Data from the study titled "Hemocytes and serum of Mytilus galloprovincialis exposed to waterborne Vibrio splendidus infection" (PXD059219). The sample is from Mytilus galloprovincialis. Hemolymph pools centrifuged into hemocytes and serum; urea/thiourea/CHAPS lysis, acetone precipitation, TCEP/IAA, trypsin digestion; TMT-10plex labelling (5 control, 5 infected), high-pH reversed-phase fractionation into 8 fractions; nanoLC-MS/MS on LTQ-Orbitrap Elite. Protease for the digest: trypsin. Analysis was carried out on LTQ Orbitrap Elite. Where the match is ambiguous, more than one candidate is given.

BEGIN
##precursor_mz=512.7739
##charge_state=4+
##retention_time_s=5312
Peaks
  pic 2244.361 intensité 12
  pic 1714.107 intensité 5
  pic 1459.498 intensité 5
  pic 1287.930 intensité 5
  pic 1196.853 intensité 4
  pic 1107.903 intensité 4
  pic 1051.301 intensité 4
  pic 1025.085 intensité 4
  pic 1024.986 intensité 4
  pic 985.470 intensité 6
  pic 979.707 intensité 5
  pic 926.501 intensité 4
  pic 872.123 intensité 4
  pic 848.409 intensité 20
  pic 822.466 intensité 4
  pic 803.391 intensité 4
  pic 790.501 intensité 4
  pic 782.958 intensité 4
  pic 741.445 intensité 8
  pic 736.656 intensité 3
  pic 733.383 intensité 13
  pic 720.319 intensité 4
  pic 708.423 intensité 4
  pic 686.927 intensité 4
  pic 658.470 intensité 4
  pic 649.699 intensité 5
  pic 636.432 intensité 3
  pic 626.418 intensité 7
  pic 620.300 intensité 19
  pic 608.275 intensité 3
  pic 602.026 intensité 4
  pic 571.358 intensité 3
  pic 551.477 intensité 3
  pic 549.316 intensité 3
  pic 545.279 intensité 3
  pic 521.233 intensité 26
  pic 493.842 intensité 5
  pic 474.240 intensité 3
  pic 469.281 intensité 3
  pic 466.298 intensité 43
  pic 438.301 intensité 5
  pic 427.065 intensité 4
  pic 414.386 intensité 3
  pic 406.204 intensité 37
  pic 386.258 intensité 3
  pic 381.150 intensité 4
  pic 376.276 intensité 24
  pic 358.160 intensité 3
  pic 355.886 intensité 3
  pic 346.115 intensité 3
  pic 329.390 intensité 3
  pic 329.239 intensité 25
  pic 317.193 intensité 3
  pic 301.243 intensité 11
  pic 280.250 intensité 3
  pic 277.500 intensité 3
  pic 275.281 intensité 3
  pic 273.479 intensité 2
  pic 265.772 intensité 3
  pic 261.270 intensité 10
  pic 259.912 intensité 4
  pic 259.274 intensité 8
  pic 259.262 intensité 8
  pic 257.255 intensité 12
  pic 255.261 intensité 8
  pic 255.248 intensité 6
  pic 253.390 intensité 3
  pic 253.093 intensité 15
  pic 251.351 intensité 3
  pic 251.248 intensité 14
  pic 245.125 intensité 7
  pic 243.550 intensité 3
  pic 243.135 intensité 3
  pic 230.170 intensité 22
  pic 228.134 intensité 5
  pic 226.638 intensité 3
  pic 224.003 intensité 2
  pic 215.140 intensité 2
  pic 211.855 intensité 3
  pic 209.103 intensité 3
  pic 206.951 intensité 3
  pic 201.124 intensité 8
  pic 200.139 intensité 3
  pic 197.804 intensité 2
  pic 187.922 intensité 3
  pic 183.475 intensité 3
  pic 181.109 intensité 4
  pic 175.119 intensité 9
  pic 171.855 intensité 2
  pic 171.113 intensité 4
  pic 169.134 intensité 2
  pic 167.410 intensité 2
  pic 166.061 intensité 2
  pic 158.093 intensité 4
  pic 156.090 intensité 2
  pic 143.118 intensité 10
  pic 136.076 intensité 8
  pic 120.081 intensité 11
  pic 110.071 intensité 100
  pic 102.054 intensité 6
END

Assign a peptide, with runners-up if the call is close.
(+229.16)-VHLENLGAHDIVDGSSR
ID confidence: 0.99

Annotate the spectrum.
102.05 = Imm-E, 110.07 = Imm-H, 143.12 = internal LG-CO, 158.09 = y1-NH3, 171.11 = internal LG, 175.12 = y1, 181.11 = internal AH-CO, 200.14 = internal NL-CO, 209.10 = internal AH, 215.14 = internal LE-CO, 228.13 = internal NL, 230.17 = intact tag, 243.14 = internal LE, 245.13 = y2-NH3, 253.09 = internal HD, 301.24 = a1, 329.24 = b1, 381.15 = internal GAHD, 406.20 = y4, 438.30 = a2, 466.30 = b2, 521.23 = y5, 620.30 = y6, 708.42 = b4, 733.38 = y7, 822.47 = b5, 848.41 = y8, 985.47 = y9

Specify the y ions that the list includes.
y1, y4, y5, y6, y7, y8 and y9.

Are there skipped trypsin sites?
No, none.

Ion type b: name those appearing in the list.
b1, b2, b4 and b5.